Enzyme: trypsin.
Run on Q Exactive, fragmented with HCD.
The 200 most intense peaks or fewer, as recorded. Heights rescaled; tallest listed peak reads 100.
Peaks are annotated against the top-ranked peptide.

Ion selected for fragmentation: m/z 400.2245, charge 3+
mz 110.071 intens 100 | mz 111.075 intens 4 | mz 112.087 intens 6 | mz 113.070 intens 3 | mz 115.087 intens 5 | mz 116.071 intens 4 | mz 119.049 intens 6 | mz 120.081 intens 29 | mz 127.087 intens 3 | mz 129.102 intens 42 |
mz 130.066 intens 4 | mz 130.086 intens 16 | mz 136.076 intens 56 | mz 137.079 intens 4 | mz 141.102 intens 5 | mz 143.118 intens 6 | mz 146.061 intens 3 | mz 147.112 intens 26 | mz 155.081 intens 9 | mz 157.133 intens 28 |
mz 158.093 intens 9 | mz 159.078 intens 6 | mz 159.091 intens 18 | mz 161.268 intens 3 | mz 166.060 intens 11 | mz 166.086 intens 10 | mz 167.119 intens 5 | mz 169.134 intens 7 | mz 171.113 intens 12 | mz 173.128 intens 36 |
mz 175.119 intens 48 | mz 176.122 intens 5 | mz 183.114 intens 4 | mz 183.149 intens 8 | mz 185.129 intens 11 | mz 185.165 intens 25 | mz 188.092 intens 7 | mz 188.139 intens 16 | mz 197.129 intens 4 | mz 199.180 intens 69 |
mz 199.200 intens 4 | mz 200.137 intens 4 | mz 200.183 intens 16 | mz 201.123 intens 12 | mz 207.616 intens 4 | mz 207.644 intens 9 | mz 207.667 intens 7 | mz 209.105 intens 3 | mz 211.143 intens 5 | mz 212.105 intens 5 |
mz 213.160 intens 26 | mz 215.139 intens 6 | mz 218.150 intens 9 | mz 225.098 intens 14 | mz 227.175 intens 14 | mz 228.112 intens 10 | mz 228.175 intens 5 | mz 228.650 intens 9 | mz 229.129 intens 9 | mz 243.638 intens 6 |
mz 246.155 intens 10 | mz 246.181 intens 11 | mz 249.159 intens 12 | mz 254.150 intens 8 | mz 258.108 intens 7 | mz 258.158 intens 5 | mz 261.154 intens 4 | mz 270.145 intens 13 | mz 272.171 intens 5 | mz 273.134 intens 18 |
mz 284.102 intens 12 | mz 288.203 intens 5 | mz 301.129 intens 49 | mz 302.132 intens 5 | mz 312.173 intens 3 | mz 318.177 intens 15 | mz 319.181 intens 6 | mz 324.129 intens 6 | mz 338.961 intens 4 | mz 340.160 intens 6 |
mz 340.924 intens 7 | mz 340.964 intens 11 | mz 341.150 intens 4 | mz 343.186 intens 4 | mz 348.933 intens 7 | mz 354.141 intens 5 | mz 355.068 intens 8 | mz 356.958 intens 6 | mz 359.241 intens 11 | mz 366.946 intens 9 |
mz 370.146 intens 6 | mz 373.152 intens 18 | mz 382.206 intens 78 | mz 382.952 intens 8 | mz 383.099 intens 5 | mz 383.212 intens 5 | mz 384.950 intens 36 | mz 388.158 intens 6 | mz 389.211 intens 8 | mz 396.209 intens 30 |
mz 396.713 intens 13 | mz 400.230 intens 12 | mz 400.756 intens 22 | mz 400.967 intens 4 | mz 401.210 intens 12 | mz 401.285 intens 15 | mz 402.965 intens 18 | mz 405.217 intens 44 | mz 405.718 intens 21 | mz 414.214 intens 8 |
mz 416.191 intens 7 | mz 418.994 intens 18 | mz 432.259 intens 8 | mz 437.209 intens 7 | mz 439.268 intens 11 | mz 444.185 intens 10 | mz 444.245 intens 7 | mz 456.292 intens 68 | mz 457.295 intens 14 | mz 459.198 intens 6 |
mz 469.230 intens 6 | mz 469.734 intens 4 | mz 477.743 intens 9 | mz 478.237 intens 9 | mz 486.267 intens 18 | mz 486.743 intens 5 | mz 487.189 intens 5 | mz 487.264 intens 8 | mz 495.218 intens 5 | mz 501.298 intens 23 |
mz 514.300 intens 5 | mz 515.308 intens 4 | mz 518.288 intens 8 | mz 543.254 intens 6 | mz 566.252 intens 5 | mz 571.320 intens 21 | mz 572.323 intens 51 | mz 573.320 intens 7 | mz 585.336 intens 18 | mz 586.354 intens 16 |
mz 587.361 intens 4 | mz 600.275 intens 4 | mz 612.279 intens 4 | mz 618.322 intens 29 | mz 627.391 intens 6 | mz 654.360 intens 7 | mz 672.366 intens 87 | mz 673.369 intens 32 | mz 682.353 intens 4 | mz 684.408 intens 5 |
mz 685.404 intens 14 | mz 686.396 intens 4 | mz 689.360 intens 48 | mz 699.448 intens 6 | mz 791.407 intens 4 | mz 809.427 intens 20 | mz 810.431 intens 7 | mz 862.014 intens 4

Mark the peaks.
175.119 y1, 246.155 y2, 359.241 y3, 456.292 y4, 228.650 y4++, 585.336 y5, 672.366 y6, 809.427 y7, 405.217 y7++, 486.743 y8++, 227.175 b2, 158.093 y1-NH3, 229.129 y2-NH3, 439.268 y4-NH3, 654.360 y6-H2O, 791.407 y7-H2O, 396.209 y7-H2O++, 477.743 y8-H2O++, 478.237 y8-NH3++, 199.180 a2, 354.141 HSE internal, 388.158 YHS internal, 414.214 LYH internal, 110.071 immonium H, 112.087 immonium R-NH3, 136.076 immonium Y, 111.075 immonium H iso1, 137.079 immonium Y iso1, 176.122 y1 iso1, 200.183 a2 iso1, 396.713 y7-H2O++ iso1, 405.718 y7++ iso1, 457.295 y4 iso1, 673.369 y6 iso1, 810.431 y7 iso1

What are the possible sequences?
- LLYHSEPLAR (confident)

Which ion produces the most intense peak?
The peak at m/z 110.071 is assigned to immonium H, which represents the immonium ion of histidine.